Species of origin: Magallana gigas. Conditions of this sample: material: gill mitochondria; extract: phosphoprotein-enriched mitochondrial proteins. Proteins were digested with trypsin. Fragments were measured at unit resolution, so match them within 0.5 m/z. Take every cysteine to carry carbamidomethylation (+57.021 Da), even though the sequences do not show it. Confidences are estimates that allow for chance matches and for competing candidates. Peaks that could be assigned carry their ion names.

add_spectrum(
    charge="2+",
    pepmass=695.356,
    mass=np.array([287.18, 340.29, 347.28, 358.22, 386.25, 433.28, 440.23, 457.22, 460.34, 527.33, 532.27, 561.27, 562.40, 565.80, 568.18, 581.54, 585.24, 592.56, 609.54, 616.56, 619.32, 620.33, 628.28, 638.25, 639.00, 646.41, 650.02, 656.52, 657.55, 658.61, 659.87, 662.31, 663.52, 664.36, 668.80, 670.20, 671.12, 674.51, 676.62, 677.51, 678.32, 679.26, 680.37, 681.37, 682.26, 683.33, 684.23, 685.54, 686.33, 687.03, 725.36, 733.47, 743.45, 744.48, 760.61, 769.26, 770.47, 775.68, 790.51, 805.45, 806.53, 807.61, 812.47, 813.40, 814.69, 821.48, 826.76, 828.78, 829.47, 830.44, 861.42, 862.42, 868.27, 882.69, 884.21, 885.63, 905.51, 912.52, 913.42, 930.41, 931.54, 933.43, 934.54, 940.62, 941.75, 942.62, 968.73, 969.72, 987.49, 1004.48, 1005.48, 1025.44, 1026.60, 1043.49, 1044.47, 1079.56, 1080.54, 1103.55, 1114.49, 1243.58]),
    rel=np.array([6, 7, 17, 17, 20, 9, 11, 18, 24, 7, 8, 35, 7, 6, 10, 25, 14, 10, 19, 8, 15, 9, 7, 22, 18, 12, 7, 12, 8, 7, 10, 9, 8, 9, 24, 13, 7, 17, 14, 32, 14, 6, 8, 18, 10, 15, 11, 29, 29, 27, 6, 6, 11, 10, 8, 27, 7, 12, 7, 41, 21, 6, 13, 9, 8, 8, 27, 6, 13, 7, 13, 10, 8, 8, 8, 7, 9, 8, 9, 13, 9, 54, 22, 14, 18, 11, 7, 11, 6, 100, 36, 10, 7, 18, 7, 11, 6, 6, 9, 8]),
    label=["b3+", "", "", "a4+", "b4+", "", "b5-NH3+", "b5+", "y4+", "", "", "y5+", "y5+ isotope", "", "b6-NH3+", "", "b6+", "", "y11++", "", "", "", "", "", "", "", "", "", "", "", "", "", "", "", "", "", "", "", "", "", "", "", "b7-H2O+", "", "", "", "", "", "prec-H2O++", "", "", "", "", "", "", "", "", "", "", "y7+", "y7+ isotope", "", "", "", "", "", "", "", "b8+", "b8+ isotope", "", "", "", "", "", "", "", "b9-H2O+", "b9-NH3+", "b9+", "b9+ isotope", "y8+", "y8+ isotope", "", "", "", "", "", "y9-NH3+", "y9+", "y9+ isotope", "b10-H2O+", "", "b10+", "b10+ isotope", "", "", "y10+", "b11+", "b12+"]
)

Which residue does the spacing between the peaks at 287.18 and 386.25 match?
gap=99.07; residue=valine (V); residue mass=99.07

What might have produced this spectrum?
GDNVAQLMTLAEK
Conf.: very high
Other contenders: n/a

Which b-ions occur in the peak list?
b3, b4, b5, b6, b8, b9, b10, b11 and b12.